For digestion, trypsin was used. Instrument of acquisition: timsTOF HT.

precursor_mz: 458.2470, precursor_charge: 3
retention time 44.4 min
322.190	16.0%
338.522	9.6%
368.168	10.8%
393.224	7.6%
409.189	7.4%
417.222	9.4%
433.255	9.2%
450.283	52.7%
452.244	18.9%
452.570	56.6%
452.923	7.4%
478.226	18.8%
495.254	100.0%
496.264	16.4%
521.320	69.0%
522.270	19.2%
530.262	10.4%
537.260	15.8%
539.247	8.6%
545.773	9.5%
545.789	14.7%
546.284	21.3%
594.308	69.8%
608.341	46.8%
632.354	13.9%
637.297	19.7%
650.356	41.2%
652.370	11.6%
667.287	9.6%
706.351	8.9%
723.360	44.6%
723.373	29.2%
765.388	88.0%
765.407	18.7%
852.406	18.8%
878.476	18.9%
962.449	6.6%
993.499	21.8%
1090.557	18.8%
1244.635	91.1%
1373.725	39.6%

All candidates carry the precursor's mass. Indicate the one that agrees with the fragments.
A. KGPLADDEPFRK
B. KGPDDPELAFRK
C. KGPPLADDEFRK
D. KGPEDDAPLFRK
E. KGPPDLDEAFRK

KGPPDLDEAFRK, candidate E. Series b and y, matched ions: 5 for A, 7 for B, 6 for C, 5 for D and 14 for E.

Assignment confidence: very strong
Ion assignments: 433.26: y3-NH3; 450.28: y3; 452.24: p-H2O 3+; 452.57: p-NH3 3+; 478.23: b5-NH3; 495.25: b5; 521.32: y4; 537.26: y9-NH3 2+; 545.77: y9 2+; 594.31: y10 2+; 608.34: b6; 632.35: y5-H2O; 650.36: y5; 706.35: b7-NH3; 723.37: b7; 765.39: y6; 852.41: b8; 878.48: y7; 993.50: y8; 1090.56: y9; 1244.64: y11